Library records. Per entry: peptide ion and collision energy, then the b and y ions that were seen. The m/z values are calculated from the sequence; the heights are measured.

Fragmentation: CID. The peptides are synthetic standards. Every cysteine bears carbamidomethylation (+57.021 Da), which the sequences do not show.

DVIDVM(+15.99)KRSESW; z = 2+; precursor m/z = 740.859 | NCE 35
215.103 7 b2
292.129 5 y2
328.187 10 b3
421.172 1 y3
443.214 21 b4
470.221 3 y7(2+)
487.260 14 b8(2+)
508.204 8 y4
519.755 30 y8(2+)
542.282 13 b5
577.269 32 y9(2+)
595.298 16 b10(2+)
633.811 50 y10(2+)
638.814 100 b11(2+)
664.305 27 y5
683.345 49 y11(2+)
689.317 19 b6
792.400 34 y6
817.412 2 b7
939.435 23 y7
973.514 4 b8
1038.504 18 y8
1060.546 2 b9
1153.531 23 y9
1189.588 4 b10
1266.615 6 y10
1276.620 21 b11

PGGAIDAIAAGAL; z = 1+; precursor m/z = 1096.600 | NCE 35
396.224 13 b5
402.235 1 y5
511.251 28 b6
515.319 1 y6
582.288 17 b7
586.356 3 y7
695.372 34 b8
701.383 1 y8
766.409 32 b9
814.467 1 y9
837.446 51 b10
885.504 1 y10
894.468 28 b11
942.525 1 y11
965.505 100 b12

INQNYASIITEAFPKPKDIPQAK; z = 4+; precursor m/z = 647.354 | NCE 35
218.150 1 y2
222.134 1 y4(2+)
228.134 9 b2
267.161 1 y7(3+)
299.512 1 y8(3+)
336.190 1 y6(2+)
342.210 1 y9(3+)
346.208 1 y3
356.193 3 b3
374.561 1 y10(3+)
400.237 2 y7(2+)
423.584 1 y11(3+)
443.261 6 y4
447.263 1 y12(3+)
448.764 1 y8(2+)
470.236 4 b4
490.277 2 y13(3+)
512.811 4 y9(2+)
523.959 18 y14(3+)
556.345 9 y5
561.338 31 y10(2+)
561.654 31 y15(3+)
599.349 7 y16(3+)
628.359 49 y17(3+)
633.299 38 b5
634.872 39 y11(2+)
639.347 35 b17(3+)
652.038 3 y18(3+)
670.390 47 y12(2+)
671.372 14 y6
677.690 2 b18(3+)
704.336 5 b6
706.393 27 y19(3+)
715.384 2 b19(3+)
734.912 32 y13(2+)
744.407 45 y20(3+)
747.735 4 b20(3+)
785.435 89 y14(2+)
787.093 100 y21(3+)
790.422 5 b21(3+)
791.368 5 b7
799.467 3 y7
814.101 13 b22(3+)
825.108 21 y22(3+)
841.977 32 y15(2+)
845.944 1 b15(2+)
894.470 1 b16(2+)
896.520 3 y8
898.519 4 y16(2+)
904.452 11 b8
942.035 13 y17(2+)
958.517 1 b17(2+)
977.554 9 y18(2+)
1016.031 2 b18(2+)
1017.536 4 b9
1024.615 1 y9
1059.086 5 y19(2+)
1072.573 1 b19(2+)
1116.107 4 y20(2+)
1118.584 1 b10
1121.668 1 y10
1180.136 1 y21(2+)
1185.129 1 b21(2+)
1268.736 1 y11
1318.664 1 b12

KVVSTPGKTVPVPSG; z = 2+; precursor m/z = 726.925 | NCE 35
228.171 1 b2
260.124 50 y3
327.239 5 b3
335.200 1 b7(2+)
359.193 1 y4
399.248 1 b8(2+)
414.271 2 b4
421.243 1 y9(2+)
449.771 1 b9(2+)
456.245 16 y5
469.769 1 y10(2+)
499.306 1 b10(2+)
515.319 21 b5
547.832 3 b11(2+)
555.314 2 y6
597.366 13 b12(2+)
612.372 1 b6
613.343 1 y13(2+)
645.893 6 b13(2+)
656.361 1 y7
662.877 1 y14(2+)
669.393 1 b7
689.409 7 b14(2+)
784.456 1 y8
797.488 4 b8
841.478 2 y9
898.536 2 b9
938.531 64 y10
997.604 56 b10
1039.578 9 y11
1094.657 3 b11
1126.610 19 y12
1193.725 100 b12
1225.679 22 y13
1324.747 7 y14

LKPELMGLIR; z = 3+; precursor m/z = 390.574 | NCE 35
121.597 1 b2(2+)
144.605 1 y2(2+)
170.123 1 b3(2+)
175.119 3 y1
201.147 3 y3(2+)
229.658 9 y4(2+)
242.186 8 b2
288.203 23 y2
291.186 12 b5(2+)
295.178 27 y5(2+)
339.239 1 b3
351.720 3 y6(2+)
356.707 30 b6(2+)
385.217 1 b7(2+)
401.287 9 y3
416.241 1 y7(2+)
441.760 4 b8(2+)
458.309 100 y4
464.768 47 y8(2+)
468.282 3 b4
498.302 1 b9(2+)
528.815 7 y9(2+)
581.366 22 b5
589.349 12 y5
702.433 1 y6
712.406 7 b6
769.428 2 b7
831.476 1 y7
882.512 1 b8
928.528 1 y8

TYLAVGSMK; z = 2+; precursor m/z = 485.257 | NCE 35
147.113 1 y1
261.141 1 y5(2+)
265.118 41 b2
278.153 1 y2
353.202 2 y7(2+)
365.185 3 y3
378.202 16 b3
422.207 13 y4
449.239 9 b4
521.275 12 y5
548.308 5 b5
592.312 33 y6
605.329 2 b6
692.361 1 b7
705.396 100 y7
823.402 1 b8
868.460 1 y8

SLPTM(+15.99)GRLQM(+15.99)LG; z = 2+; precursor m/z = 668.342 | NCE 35
189.123 1 y2
201.123 1 b2
298.176 1 b3
336.159 2 y3
367.205 1 y6(2+)
380.195 1 b7(2+)
395.716 1 y7(2+)
399.224 1 b4
436.737 1 b8(2+)
464.217 1 y4
469.233 1 y8(2+)
500.766 1 b9(2+)
546.259 1 b5
568.284 100 y10(2+)
574.284 7 b10(2+)
577.301 1 y5
603.281 1 b6
624.826 1 y11(2+)
630.826 11 b11(2+)
733.403 1 y6
759.382 1 b7
790.424 2 y7
872.466 2 b8
937.459 1 y8
1000.524 3 b9
1038.507 1 y9
1135.560 3 y10
1147.560 1 b10
1260.644 1 b11

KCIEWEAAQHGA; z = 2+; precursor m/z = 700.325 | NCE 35
284.135 37 y3
289.133 9 b2
342.159 1 y7(2+)
402.217 12 b3
412.194 9 y4
435.199 3 y8(2+)
459.213 2 b7(2+)
483.231 32 y5
531.260 23 b4
554.268 50 y6
556.262 3 y10(2+)
558.761 3 b9(2+)
627.290 98 b10(2+)
636.277 36 y11(2+)
655.801 100 b11(2+)
683.311 68 y7
717.339 14 b5
846.381 27 b6
869.390 71 y8
917.419 26 b7
988.456 22 b8
998.433 47 y9
1111.517 43 y10
1116.514 75 b9
1253.573 4 b10
1271.547 55 y11
1310.595 1 b11

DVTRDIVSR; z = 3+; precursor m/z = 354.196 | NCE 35
131.579 1 y2(2+)
175.119 1 y1
181.113 2 y3(2+)
215.103 12 b2
236.629 1 b4(2+)
237.655 1 y4(2+)
262.151 6 y2
294.143 1 b5(2+)
295.169 1 y5(2+)
316.150 1 b3
350.685 1 b6(2+)
361.219 18 y3
373.219 2 y6(2+)
400.219 3 b7(2+)
423.743 100 y7(2+)
443.735 18 b8(2+)
472.251 1 b4
473.277 1 y8(2+)
474.303 1 y4
587.278 2 b5
589.330 1 y5
700.362 2 b6
799.431 1 b7

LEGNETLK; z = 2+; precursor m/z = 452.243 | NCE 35
147.113 2 y1
243.134 31 b2
260.197 3 y2
300.155 1 b3
302.669 1 y5(2+)
331.179 1 y6(2+)
361.245 3 y3
395.701 6 y7(2+)
414.198 2 b4
490.287 2 y4
543.241 1 b5
604.330 6 y5
644.289 2 b6
661.352 100 y6
757.373 3 b7
790.394 13 y7

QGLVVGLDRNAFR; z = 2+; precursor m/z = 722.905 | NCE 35
299.171 15 b3
322.187 5 y2
389.701 1 y6(2+)
393.224 8 y3
398.240 5 b4
446.243 5 y7(2+)
469.775 1 b9(2+)
474.754 4 y8(2+)
497.308 3 b5
507.267 29 y4
524.288 9 y9(2+)
526.796 1 b10(2+)
554.330 1 b6
562.315 2 b11(2+)
573.823 11 y10(2+)
630.365 14 y11(2+)
635.849 5 b12(2+)
658.875 15 y12(2+)
663.369 100 y5
667.414 3 b7
778.395 4 y6
782.441 30 b8
891.480 5 y7
938.542 8 b9
948.501 8 y8
1047.569 7 y9
1052.585 5 b10
1123.622 5 b11
1146.638 1 y10
1259.722 1 y11
1270.690 40 b12
1316.743 2 y12

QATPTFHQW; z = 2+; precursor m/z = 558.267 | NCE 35
200.103 6 b2
205.097 4 y1
301.151 5 b3
309.145 1 y4(2+)
333.156 4 y2
392.193 1 b7(2+)
398.203 1 b4
408.195 100 y6(2+)
456.222 4 b8(2+)
458.719 15 y7(2+)
470.215 12 y3
494.238 2 y8(2+)
499.251 1 b5
617.283 11 y4
646.320 1 b6
718.331 6 y5
783.378 1 b7
815.383 40 y6
911.437 2 b8
916.431 13 y7
987.468 1 y8

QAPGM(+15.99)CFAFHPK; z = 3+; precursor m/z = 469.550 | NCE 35
147.113 1 y1
191.116 1 y3(2+)
200.103 6 b2
244.166 9 y2
297.156 1 b3
300.169 5 y5(2+)
354.177 2 b4
373.703 5 y6(2+)
453.718 13 y7(2+)
501.213 1 b5
527.236 2 y8(2+)
528.293 17 y4
555.747 15 y9(2+)
582.242 8 b10(2+)
599.330 18 y5
604.273 100 y10(2+)
630.768 4 b11(2+)
639.792 2 y11(2+)
661.243 4 b6
746.398 2 y6
808.312 1 b7
879.349 1 b8
906.429 1 y7
1026.417 1 b9